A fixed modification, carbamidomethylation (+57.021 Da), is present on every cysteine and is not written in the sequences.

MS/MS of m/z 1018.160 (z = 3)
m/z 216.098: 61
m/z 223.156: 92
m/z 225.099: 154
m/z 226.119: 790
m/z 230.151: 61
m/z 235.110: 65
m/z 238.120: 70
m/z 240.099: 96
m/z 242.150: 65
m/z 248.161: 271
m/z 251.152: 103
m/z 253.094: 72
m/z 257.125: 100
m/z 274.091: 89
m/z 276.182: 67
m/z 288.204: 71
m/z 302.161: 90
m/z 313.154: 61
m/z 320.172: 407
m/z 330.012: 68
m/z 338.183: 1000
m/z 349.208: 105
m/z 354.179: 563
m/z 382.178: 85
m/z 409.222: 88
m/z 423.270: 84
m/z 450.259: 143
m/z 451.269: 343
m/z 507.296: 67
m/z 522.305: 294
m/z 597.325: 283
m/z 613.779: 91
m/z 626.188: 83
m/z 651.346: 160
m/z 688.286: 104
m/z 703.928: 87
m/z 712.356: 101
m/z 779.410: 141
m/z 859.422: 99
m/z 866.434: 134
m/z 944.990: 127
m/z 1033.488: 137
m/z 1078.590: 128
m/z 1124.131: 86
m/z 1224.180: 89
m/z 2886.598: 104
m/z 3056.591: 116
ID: ISHIAEQSPSAGSSSNPQQISSFDFTTTK, fairly confident
PTMs: none; Elemental formula: C130H202N36O49; Calculated mass: 3051.4421 Da; Backbone bonds with an ion: 13 of 28; Measured neutral mass: 3051.458 Da; Residues whose order the peaks leave open: I1-H3, P9-I20, T28-K29
Labelled peaks: 216.098 -> int(QS); 223.156 -> int(HI-CO); 225.099 -> int(SH); 226.119 -> int(PQ); 230.151 -> y2-H2O; 235.110 -> int(SF); 242.150 -> int(QI); 248.161 -> y2; 251.152 -> int(HI); 257.125 -> int(QQ); 313.154 -> int(QSP); 320.172 -> b3-H2O; 338.183 -> b3; 349.208 -> y3; 354.179 -> int(PQQ); 409.222 -> int(SHIA); 423.270 -> a4; 450.259 -> y4; 451.269 -> b4; 522.305 -> b5; 597.325 -> y5; 651.346 -> b6; 712.356 -> y6; 779.410 -> b7; 859.422 -> y7; 866.434 -> b8; 1033.488 -> y9

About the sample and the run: Sample source (organism): Homo sapiens. The sample: material: urinary exosomes. The protease here was trypsin. Fragmentation mode: HCD.